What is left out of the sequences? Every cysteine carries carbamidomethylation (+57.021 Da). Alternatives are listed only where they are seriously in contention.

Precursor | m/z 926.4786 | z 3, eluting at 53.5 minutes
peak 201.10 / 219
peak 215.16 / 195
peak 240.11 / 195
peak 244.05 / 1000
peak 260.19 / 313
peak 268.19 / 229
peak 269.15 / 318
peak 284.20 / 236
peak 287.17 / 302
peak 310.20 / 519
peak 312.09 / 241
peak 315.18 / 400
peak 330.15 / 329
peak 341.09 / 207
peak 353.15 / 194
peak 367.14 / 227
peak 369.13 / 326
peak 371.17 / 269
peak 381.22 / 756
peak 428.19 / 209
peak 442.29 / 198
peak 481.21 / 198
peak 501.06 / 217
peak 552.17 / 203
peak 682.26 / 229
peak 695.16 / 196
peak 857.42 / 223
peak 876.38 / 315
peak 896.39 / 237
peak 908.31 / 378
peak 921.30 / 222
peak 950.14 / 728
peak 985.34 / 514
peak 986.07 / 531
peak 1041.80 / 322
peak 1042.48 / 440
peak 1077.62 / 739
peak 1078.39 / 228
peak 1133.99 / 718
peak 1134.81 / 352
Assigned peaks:
* 260.19 = y(2)
* 857.42 = y(15)++
* 921.30 = y(16)++
* 950.14 = y(17)++
* 985.34 = y(18)++
* 1042.48 = y(19)++
* 1077.62 = y(20)++
* 1133.99 = y(21)++
* 244.05 = b(3)
* 315.18 = b(4)
* 371.17 = y(3)-H2O
* 695.16 = y(19)+++ or b(8)
Assignment: ADGAPVLAIAGQVSSGEVGRDYFQEIK (90%)
Theoretical neutral mass: 2776.4032 Da | Matched intensity: 42% | Cleavages seen: 10 of 26 | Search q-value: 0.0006 | Organism: Bacillus subtilis | Measured neutral mass: 2776.414 Da | Order not fixed by the main ion series: A1-G3, P5-V6, V13-E25, I26-K27

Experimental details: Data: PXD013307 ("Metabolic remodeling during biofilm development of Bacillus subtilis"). Taxon: Bacillus subtilis subsp. subtilis NCIB 3610 = ATCC 6051 = DSM 10. Conditions of this sample: strain: NCIB 3610; material: pellicle biofilm cells; time: 32 h. Proteins were digested with trypsin. Fragmentation was carried out by HCD. Fragment tolerance: 0.5 m/z.